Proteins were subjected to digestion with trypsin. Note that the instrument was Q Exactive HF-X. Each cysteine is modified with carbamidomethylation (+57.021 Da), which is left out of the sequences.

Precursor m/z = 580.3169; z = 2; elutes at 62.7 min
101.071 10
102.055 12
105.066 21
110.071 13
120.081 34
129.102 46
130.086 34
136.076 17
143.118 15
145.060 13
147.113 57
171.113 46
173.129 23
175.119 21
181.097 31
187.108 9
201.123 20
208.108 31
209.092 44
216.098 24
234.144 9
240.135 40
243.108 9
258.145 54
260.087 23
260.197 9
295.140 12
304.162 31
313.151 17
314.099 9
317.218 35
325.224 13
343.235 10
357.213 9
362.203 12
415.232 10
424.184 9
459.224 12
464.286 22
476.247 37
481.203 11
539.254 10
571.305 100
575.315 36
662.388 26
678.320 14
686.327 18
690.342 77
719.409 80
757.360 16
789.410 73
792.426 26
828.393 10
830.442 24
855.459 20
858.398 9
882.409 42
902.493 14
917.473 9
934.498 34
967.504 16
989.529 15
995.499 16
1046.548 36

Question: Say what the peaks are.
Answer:
y(1)	147.113
y(2)	234.144
y(3)	362.203
y(4)	476.247
y(5)	575.315
y(6)	690.342
y(7)	789.410
y(8)	902.493
y(9)	989.529
y(10)	1046.548
b(2)	171.113
b(3)	258.145
y(1)-H2O	129.102
y(1)-NH3	130.086
y(4)-NH3	459.224
b(3)-H2O	240.135
a(2)	143.118
internal-GS	145.060
internal-SL-CO	173.129
internal-SL	201.123
internal-QS	216.098
internal-NQ	243.108
internal-GSLV	357.213
immonium Q	101.071

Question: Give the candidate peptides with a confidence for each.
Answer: IGSLVDVNQSK (high, 99%)
Likely interfering peptide: QPSQGPTFGIK, charge 2, m/z 580.31; its peaks: y(2) 260.197, b(3) 313.151, y(3) 317.218, y(4) 464.286, y(6) 662.388, y(7) 719.409, y(9) 934.498